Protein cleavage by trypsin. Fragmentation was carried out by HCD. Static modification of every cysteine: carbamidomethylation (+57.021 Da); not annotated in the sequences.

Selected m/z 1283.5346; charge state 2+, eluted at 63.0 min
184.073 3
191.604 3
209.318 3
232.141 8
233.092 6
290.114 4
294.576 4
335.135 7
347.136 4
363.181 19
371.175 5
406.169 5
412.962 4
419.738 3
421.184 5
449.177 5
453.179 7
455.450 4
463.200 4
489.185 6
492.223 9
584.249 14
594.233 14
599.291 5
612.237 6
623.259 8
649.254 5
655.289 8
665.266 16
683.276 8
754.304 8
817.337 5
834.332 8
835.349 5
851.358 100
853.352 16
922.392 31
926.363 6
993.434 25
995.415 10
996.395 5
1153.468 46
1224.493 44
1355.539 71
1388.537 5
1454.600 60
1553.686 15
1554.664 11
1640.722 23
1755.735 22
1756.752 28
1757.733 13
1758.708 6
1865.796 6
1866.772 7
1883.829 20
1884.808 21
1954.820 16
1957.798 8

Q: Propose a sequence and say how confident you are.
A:
1. GGYGGGYAQDSVVMACAAPMMEMGR (confident)

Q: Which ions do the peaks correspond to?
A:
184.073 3 n/a
191.604 3 n/a
209.318 3 n/a
232.141 8 y2
233.092 6 n/a
290.114 4 n/a
294.576 4 n/a
335.135 7 b4
347.136 4 n/a
363.181 19 y3
371.175 5 internal AAPM
406.169 5 n/a
412.962 4 n/a
419.738 3 n/a
421.184 5 a6
449.177 5 b6
453.179 7 n/a
455.450 4 n/a
463.200 4 n/a
489.185 6 internal PMME
492.223 9 y4
584.249 14 a7
594.233 14 b7-H2O
599.291 5 n/a
612.237 6 b7
623.259 8 y5
649.254 5 n/a
655.289 8 n/a
665.266 16 b8-H2O
683.276 8 b8
754.304 8 y6
817.337 5 n/a
834.332 8 y7-NH3
835.349 5 n/a
851.358 100 y7
853.352 16 n/a
922.392 31 y8
926.363 6 b10
993.434 25 y9
995.415 10 n/a
996.395 5 n/a
1153.468 46 y10
1224.493 44 y11
1355.539 71 y12
1388.537 5 n/a
1454.600 60 y13
1553.686 15 y14
1554.664 11 n/a
1640.722 23 y15
1755.735 22 y16
1756.752 28 y16 isotope
1757.733 13 n/a
1758.708 6 n/a
1865.796 6 y17-H2O
1866.772 7 y17-NH3
1883.829 20 n/a
1884.808 21 n/a
1954.820 16 y18
1957.798 8 n/a

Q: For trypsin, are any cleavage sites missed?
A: Zero missed sites.